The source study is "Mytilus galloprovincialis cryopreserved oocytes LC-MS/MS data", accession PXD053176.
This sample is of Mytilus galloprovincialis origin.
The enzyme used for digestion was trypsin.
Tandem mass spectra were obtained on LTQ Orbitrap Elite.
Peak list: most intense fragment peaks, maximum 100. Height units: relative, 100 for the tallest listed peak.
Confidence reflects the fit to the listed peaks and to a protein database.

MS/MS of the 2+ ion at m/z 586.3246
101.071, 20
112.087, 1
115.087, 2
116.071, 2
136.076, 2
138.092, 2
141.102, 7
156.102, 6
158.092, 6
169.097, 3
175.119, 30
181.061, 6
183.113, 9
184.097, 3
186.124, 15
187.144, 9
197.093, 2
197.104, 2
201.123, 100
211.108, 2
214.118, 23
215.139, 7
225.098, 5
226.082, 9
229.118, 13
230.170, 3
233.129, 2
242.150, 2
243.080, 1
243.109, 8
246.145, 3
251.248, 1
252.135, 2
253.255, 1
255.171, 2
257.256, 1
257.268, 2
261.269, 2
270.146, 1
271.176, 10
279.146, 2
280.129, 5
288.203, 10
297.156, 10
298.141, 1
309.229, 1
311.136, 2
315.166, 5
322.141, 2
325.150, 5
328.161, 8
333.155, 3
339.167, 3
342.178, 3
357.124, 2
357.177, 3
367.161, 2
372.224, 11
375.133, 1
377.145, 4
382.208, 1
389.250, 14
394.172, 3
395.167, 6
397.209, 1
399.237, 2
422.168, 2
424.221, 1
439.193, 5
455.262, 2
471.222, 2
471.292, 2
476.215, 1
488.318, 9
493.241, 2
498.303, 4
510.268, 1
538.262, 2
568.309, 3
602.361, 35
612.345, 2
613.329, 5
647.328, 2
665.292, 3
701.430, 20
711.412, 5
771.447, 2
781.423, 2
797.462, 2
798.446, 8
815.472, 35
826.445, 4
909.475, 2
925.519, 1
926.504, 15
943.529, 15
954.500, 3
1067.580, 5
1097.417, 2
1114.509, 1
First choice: DLQNVNVTLR
Chance of being right: 99%
Calculated monoisotopic mass: 1170.6357 Da
Error: -0.9 ppm
Matched intensity: 71%
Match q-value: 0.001
From protein: Prohibitin (MGAL_10B041228, A0A8B6G5S6)
Residues: 82-91
Species: Mytilus galloprovincialis
Peak identities:
m/z 101.071: immonium Q
m/z 112.087: immonium R-NH3
m/z 158.092: y1-NH3
m/z 175.119: y1
m/z 186.124: int NV-CO
m/z 187.144: int TL-CO
m/z 201.123: a2
m/z 211.108: b2-H2O
m/z 214.118: int NV
m/z 215.139: int TL
m/z 229.118: b2
m/z 242.150: int LQ
m/z 243.109: int QN
m/z 271.176: y2-NH3
m/z 288.203: y2
m/z 297.156: int NVT-H2O
m/z 315.166: int NVT
m/z 328.161: int NVN
m/z 339.167: b3-H2O
m/z 342.178: int QNV
m/z 357.177: b3
m/z 372.224: y3-NH3
m/z 389.250: y3
m/z 399.237: y7-H2O^2
m/z 455.262: int LQNV
m/z 471.222: b4
m/z 471.292: y4-NH3
m/z 488.318: y4
m/z 602.361: y5
m/z 701.430: y6
m/z 797.462: y7-H2O
m/z 798.446: y7-NH3
m/z 815.472: y7
m/z 925.519: y8-H2O
m/z 926.504: y8-NH3
m/z 943.529: y8